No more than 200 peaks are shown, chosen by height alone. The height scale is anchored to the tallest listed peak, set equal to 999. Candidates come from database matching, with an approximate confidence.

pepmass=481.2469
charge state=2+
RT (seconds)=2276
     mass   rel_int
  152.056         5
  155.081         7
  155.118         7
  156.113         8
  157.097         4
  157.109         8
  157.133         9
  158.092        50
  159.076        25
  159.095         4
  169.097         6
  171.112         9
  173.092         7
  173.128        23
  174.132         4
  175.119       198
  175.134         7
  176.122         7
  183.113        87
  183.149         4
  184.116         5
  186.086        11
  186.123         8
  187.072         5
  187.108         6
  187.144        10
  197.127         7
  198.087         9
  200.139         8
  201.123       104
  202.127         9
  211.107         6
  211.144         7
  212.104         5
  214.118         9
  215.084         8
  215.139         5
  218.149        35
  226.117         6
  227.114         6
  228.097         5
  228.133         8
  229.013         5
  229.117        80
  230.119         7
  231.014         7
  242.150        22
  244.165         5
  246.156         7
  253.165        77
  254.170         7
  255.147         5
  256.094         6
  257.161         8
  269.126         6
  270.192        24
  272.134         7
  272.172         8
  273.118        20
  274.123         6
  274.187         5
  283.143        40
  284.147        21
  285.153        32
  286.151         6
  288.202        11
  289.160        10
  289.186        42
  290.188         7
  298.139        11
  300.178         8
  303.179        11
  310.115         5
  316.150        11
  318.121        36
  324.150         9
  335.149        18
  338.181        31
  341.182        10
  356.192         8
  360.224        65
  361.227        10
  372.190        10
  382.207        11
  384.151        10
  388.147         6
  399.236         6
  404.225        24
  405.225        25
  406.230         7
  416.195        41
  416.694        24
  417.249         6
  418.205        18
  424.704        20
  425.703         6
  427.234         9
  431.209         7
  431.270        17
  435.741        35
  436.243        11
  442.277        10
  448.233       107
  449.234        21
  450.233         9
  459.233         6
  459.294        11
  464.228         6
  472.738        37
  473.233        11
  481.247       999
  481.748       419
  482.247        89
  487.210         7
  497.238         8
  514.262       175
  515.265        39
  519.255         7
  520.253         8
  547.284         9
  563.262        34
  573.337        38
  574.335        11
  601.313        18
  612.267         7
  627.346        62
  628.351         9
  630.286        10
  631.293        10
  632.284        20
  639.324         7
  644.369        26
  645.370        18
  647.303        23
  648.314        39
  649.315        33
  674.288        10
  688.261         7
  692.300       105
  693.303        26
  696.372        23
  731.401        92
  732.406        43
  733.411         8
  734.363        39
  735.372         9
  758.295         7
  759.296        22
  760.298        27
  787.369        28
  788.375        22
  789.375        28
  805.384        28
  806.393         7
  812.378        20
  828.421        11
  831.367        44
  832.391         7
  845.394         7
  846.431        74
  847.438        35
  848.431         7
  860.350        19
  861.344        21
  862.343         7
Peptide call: LREDLC(+57.02)R
Certainty: 99%
Calculated monoisotopic mass: 960.4811 Da
Error: -1.9 ppm
Protein: 3-oxo-tetronate 4-phosphate decarboxylase (fucA, Q5LQD0)
Protein positions: 6-12
Species: Ruegeria pomeroyi
Order not fixed by the main ion series: none
Peak annotations: y1-18 at 157.109; y1-17 at 158.092; y1-17 13C at 159.095; y1 at 175.119; y1 13C at 176.122; b2-17 at 253.165; b2-17 13C at 254.170; b2 at 270.192; y2-17 at 318.121; y2 at 335.149; b3-17 at 382.207; b3 at 399.236; y6-17(2+) at 416.195; y6-17(2+) 13C at 416.694; y6(2+) at 424.704; y3-17 at 431.209; y3 at 448.233; y3 13C at 449.234; y3 13C2 at 450.233; precursor-17(2+) at 472.738; precursor(2+) at 481.247; precursor(2+) 13C at 481.748; precursor(2+) 13C2 at 482.247; b4-17 at 497.238; b4 at 514.262; b4 13C at 515.265; y4 at 563.262; b5 at 627.346; b5 13C at 628.351; y5-18 at 674.288; y5 at 692.300; y5 13C at 693.303; b6 at 787.369; b6 13C at 788.375
Probably mixed in: LDSANVAAAK, charge 2, m/z 480.26; its peaks: y2 at 218.149; b2 at 229.117; y3 at 289.186; b3 at 316.150; y4 at 360.224; y5 at 459.294; y6 at 573.337; y7 at 644.369; y8 at 731.401; y9 at 846.431

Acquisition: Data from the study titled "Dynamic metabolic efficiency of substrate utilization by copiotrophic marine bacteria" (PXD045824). Species in the dataset: Alteromonas macleodii and Ruegeria pomeroyi DSS-3. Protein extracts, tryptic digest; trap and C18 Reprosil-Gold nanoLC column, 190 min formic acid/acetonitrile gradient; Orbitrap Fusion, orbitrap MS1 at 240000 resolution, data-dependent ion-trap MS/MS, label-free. Sample details: strain: DSS-3; material: cells; medium: acetate. Protease: trypsin. MS used: Orbitrap Fusion.